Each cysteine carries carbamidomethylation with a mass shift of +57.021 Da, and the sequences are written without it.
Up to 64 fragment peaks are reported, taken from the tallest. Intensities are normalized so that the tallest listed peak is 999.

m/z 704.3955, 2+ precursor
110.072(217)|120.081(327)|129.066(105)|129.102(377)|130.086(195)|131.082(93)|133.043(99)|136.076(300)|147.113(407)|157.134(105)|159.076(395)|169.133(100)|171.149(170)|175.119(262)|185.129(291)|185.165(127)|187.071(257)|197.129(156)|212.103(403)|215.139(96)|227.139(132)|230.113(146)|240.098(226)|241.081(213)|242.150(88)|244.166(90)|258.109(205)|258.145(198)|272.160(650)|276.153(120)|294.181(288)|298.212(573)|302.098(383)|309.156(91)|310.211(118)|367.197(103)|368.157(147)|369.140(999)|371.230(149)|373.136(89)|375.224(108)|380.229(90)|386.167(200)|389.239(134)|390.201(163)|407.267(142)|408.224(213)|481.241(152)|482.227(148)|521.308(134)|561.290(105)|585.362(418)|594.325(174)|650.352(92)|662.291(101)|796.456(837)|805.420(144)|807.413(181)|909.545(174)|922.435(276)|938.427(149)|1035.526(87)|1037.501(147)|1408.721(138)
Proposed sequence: QEQLIPNPVLEK - 99%
PTMs: none | Molecular formula: C63H106N16O20 | Theoretical neutral mass: 1406.7769 Da | Error: -0.3 ppm | Intensity explained: 46% | Backbone bonds with an ion: 8 of 11 | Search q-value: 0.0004 | Organism: Spodoptera frugiperda | Neutral mass: 1406.776 Da
Ions assigned:
129.102  y_1-H2O
130.086  y_1-NH3
147.113  y_1
230.113  a_2
240.098  b_2-H2O
241.081  b_2-NH3
258.109  b_2
258.145  y_2-H2O
276.153  y_2
309.156  internal PNP
310.211  internal PVL
368.157  b_3-H2O
369.140  b_3-NH3
371.230  y_3-H2O
386.167  b_3
389.239  y_3
408.224  internal PNPV
481.241  b_4-H2O
482.227  b_4-NH3
521.308  internal PNPVL
585.362  y_5
594.325  b_5-H2O
650.352  internal PNPVLE
796.456  y_7
805.420  b_7-H2O
909.545  y_8

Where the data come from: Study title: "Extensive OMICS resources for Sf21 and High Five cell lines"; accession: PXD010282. Species listed for the study: Spodoptera frugiperda and Trichoplusia ni. Experimental condition: strain: Sf21; material: cells; extract: tryptic peptides, high pH reversed-phase prefractionated; method: MaxQuant Andromeda peak list, HCD FTMS. Digested with trypsin. Multiply charged fragments may be listed at their singly charged m/z, since the data were charge-deconvoluted.